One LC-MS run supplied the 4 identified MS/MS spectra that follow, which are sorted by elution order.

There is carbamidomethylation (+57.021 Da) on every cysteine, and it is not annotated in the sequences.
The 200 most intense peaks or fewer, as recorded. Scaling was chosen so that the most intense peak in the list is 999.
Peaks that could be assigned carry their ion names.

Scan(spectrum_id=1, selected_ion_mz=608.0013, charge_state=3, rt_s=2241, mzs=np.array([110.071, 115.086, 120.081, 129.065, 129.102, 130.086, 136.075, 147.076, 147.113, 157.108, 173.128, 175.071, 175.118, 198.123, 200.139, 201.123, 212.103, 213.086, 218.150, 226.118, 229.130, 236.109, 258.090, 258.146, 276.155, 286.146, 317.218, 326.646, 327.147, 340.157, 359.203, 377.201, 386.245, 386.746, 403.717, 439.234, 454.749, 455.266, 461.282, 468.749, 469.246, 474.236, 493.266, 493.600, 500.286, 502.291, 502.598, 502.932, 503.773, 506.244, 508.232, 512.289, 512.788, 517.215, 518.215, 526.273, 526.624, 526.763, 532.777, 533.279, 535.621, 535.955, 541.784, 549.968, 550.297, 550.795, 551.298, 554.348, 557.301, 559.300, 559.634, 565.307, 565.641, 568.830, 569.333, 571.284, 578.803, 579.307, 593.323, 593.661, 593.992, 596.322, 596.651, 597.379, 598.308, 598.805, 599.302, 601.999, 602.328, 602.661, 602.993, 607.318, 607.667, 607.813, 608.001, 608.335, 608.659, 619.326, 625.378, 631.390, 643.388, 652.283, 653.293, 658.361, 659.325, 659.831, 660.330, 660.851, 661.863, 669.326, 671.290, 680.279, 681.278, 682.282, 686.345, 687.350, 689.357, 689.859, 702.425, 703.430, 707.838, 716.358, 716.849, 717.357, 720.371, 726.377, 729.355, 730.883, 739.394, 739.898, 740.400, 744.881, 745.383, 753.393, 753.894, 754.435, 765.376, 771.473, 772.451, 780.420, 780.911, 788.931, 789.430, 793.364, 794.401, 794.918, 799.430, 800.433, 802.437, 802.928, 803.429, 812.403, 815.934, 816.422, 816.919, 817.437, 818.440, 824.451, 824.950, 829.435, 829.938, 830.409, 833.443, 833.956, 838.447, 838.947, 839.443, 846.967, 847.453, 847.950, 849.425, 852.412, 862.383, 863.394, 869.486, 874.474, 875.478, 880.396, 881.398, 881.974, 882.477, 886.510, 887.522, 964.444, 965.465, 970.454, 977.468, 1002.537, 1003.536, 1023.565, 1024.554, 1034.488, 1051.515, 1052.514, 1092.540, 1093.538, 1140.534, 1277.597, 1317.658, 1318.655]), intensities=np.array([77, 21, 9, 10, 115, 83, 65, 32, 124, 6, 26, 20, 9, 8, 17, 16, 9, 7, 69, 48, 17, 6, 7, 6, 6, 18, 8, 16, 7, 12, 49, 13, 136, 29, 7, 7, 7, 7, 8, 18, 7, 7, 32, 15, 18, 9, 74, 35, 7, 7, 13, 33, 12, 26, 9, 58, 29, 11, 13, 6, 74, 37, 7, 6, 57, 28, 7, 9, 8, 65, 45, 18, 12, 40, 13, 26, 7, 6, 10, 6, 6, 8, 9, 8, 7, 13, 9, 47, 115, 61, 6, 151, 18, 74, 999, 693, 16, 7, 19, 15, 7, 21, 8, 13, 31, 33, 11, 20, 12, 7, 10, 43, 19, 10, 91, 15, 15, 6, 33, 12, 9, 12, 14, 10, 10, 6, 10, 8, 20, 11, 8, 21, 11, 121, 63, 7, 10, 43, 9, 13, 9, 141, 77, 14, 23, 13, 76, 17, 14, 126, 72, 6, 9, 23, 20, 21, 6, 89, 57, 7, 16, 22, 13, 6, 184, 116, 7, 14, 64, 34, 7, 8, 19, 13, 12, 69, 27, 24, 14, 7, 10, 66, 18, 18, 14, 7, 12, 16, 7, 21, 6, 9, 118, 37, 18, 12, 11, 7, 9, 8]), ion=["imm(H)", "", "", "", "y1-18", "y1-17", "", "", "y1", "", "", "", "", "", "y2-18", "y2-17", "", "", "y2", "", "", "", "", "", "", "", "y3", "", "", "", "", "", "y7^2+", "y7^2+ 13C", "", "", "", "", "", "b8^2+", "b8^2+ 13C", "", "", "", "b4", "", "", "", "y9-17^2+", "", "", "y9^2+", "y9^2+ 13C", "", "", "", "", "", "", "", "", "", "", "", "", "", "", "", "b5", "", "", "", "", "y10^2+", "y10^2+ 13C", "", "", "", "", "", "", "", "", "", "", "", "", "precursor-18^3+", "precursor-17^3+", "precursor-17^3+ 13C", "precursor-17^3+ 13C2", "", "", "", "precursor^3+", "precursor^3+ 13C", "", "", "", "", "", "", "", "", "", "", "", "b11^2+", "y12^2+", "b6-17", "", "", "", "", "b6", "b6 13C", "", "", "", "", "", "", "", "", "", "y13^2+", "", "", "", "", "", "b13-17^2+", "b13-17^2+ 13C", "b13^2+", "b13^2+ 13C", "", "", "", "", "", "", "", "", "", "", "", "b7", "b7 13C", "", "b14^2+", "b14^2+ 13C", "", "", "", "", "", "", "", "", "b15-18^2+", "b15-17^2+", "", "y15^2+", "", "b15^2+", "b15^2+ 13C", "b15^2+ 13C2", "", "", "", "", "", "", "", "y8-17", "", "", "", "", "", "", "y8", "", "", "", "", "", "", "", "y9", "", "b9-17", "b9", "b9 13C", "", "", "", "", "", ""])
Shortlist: {"RTLEGELHDLRGQVAK": "99%"}
Intensity explained: 57%
Backbone bonds with an ion: 12 of 15
Another precursor seems to contribute: SSPCIHYFTGTPDPSR (3+), giving 175.071 b2, 175.118 y1, 359.203 y3, 571.284 y5, 729.355 y7, 977.468 y9, 1140.534 y10, 1277.597 y11

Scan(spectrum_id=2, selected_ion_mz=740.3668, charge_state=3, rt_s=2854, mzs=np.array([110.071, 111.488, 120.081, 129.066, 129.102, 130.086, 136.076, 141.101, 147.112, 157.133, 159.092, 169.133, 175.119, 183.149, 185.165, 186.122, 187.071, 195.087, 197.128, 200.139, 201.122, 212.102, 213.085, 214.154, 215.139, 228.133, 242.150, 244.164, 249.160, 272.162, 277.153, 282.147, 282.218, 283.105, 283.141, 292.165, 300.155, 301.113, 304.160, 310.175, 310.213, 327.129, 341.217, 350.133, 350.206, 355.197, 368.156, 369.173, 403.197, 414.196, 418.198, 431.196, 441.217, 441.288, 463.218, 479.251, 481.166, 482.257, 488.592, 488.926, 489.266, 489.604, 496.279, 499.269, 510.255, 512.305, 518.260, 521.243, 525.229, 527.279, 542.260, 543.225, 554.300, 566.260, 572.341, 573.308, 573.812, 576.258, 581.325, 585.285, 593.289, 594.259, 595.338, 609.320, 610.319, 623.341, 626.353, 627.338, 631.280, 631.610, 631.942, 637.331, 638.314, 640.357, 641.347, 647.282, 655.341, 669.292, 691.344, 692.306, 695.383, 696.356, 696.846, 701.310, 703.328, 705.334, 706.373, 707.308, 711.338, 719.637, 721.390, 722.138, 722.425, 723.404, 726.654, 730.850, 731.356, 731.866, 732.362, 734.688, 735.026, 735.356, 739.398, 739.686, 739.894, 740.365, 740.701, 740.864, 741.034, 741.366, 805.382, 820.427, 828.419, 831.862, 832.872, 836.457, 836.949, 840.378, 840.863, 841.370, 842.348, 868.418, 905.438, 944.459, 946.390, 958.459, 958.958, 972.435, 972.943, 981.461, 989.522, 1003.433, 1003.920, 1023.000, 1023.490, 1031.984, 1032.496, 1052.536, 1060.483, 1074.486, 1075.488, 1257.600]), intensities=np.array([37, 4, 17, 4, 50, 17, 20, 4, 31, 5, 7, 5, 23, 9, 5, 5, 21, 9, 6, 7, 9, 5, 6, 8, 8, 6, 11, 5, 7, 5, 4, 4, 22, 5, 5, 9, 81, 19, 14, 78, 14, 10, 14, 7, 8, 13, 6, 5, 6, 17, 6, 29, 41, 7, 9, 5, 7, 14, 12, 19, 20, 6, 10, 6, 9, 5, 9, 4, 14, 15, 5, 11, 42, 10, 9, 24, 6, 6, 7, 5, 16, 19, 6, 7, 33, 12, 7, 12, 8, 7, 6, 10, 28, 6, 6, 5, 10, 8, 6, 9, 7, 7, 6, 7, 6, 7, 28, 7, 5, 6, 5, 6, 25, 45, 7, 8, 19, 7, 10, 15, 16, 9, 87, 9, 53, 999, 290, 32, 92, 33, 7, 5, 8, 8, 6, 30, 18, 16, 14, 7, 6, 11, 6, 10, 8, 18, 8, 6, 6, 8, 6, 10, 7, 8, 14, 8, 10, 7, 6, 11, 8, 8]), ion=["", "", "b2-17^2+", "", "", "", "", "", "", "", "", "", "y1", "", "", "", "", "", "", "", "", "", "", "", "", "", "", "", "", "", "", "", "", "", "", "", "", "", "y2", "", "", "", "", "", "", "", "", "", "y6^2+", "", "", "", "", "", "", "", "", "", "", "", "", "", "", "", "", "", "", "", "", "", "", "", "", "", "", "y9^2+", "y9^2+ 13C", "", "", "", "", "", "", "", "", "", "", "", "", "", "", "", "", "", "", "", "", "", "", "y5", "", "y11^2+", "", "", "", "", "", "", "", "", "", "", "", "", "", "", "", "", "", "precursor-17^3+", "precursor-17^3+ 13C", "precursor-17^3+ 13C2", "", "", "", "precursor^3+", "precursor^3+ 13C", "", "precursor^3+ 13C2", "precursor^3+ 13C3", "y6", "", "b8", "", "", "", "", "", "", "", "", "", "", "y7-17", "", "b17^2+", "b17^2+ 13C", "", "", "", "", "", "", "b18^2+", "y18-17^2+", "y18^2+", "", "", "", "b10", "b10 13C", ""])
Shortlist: {"RVLGESGEMDALRIQMEER": "90%"}
Intensity explained: 48%
Backbone bonds with an ion: 7 of 18

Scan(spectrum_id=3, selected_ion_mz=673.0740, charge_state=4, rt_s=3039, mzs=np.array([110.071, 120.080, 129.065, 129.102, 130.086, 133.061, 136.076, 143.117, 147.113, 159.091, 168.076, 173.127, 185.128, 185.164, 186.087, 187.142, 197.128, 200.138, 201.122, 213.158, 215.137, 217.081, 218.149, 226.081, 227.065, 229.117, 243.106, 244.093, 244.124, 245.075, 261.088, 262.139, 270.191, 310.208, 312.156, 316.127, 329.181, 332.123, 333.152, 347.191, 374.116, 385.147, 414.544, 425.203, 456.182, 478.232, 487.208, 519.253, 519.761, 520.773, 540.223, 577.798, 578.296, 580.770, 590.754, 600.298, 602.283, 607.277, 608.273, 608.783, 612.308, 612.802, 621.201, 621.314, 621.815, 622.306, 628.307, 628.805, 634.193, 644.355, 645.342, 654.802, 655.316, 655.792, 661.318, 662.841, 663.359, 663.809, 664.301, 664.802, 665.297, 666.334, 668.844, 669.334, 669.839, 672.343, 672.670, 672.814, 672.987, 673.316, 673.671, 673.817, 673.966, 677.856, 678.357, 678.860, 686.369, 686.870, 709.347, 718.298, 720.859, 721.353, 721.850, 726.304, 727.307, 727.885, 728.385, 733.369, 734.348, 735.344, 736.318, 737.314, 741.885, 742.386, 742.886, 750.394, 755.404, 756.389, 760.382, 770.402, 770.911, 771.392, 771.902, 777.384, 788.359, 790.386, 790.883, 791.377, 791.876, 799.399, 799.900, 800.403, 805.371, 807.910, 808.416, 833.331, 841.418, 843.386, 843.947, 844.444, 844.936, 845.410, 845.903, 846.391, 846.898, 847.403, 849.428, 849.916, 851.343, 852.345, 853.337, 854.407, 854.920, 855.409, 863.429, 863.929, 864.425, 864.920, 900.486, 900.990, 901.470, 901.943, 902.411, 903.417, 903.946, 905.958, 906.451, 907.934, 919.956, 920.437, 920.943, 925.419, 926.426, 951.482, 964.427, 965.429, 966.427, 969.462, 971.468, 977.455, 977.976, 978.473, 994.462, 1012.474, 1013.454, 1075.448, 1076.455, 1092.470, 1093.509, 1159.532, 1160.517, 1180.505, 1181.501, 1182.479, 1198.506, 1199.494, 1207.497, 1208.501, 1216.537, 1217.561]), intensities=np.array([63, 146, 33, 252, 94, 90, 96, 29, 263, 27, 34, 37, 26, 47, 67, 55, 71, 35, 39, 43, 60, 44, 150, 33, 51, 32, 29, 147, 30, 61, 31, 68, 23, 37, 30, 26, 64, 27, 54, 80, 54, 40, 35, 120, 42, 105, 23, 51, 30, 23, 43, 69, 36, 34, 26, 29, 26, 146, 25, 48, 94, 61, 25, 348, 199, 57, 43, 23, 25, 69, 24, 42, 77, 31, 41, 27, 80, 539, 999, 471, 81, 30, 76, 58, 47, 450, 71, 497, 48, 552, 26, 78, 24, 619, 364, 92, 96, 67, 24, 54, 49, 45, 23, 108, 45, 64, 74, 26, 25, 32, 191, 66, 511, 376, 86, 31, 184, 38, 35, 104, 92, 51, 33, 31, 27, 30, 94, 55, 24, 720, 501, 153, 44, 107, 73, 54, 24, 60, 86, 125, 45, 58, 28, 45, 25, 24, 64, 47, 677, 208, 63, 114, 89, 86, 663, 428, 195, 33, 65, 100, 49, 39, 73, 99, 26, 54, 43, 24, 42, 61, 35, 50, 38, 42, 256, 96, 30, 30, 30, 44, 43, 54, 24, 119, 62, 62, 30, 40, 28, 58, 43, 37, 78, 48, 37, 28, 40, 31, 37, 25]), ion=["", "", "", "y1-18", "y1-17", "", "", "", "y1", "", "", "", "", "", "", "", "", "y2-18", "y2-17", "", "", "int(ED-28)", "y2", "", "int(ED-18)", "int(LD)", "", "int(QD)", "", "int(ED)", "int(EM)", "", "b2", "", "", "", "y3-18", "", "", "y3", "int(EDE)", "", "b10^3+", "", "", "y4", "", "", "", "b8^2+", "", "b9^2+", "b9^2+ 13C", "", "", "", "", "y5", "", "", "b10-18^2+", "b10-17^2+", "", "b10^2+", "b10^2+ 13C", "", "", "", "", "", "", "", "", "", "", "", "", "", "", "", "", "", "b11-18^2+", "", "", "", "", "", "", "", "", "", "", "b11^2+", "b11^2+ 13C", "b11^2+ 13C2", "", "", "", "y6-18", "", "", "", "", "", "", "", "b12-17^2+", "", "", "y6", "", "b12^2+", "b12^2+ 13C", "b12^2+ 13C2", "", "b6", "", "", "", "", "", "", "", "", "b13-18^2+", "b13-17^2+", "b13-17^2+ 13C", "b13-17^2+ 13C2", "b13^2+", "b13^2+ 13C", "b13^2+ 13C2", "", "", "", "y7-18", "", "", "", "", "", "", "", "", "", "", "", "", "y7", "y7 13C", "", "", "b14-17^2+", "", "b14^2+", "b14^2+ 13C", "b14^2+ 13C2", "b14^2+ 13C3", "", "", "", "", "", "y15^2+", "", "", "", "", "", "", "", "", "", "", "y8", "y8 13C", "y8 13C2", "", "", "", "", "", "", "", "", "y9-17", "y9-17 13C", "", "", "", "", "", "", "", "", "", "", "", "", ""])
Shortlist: {"LRQLEDERNSLQDQLDEEMEAK": "99%"}
Intensity explained: 48%
Backbone bonds with an ion: 17 of 21

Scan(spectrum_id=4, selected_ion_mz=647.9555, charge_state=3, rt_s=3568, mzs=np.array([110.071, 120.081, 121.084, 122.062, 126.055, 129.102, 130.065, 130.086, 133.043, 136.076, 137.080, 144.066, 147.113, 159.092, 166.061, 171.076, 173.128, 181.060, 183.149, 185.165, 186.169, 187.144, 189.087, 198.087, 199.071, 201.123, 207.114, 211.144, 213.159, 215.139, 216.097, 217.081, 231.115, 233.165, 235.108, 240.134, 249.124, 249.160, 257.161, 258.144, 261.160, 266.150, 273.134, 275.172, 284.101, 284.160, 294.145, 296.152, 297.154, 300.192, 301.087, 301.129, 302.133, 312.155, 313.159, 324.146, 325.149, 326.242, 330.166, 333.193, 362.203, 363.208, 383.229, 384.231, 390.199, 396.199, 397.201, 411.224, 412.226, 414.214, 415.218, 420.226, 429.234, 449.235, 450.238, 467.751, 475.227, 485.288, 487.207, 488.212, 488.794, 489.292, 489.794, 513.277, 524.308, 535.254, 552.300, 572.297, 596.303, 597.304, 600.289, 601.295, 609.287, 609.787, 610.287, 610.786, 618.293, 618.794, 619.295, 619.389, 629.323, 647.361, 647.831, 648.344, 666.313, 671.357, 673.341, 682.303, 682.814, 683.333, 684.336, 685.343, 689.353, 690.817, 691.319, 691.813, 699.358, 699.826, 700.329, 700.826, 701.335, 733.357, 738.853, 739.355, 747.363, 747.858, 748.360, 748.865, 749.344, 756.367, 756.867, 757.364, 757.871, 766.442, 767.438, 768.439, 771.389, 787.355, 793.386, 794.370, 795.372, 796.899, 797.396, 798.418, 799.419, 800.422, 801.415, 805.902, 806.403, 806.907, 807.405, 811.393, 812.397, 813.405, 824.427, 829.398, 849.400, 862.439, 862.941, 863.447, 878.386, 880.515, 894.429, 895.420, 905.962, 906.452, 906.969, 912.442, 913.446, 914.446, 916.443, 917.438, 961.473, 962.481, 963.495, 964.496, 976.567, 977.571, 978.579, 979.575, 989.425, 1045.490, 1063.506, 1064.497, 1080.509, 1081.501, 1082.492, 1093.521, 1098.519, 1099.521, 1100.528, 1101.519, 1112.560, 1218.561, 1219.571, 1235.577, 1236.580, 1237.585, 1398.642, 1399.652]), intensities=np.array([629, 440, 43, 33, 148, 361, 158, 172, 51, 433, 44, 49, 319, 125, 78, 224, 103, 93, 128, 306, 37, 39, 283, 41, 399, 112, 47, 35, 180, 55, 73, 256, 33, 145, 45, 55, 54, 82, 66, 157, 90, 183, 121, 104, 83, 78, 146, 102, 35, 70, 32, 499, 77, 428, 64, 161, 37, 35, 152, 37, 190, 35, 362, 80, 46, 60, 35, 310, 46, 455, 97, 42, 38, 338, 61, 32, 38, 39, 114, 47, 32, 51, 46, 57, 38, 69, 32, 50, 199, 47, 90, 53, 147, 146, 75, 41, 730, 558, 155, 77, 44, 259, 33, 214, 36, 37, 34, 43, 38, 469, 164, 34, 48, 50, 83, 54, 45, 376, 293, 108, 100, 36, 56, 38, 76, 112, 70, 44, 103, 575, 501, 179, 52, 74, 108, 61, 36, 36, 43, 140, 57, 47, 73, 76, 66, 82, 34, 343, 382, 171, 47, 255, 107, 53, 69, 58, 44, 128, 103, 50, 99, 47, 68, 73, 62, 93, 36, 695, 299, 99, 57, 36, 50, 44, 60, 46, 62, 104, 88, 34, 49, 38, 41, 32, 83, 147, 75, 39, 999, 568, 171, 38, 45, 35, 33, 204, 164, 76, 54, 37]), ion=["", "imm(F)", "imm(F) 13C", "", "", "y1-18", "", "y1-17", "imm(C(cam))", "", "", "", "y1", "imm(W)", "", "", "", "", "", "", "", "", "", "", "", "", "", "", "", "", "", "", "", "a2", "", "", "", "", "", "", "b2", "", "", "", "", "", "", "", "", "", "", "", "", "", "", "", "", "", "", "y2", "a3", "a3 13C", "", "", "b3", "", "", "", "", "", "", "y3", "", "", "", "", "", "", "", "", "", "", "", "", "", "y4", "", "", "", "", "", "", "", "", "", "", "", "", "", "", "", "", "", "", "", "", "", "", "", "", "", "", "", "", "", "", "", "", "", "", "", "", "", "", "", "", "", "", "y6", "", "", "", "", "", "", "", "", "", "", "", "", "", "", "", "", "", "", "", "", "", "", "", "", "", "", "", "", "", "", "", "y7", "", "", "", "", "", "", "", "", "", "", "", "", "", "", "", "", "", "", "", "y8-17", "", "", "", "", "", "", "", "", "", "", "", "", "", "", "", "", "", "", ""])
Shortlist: {"FLELACDSQEDVDSWK": "90%"}
Intensity explained: 9%
Backbone bonds with an ion: 8 of 15
Another precursor seems to contribute: ESLVLYHWTQSFSSQK (3+), giving 217.081 b2, 275.172 y2, 330.166 b3, 429.234 b4, 449.235 y4, 596.303 y5, 683.333 y6, 811.393 y7, 912.442 y8, 1098.519 y9, 1235.577 y10, 1398.642 y11

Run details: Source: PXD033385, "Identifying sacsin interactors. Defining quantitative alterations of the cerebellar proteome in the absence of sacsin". Species listed for the study: Homo sapiens and Mus musculus. Cleavage enzyme: trypsin. Note that fragmentation was by HCD.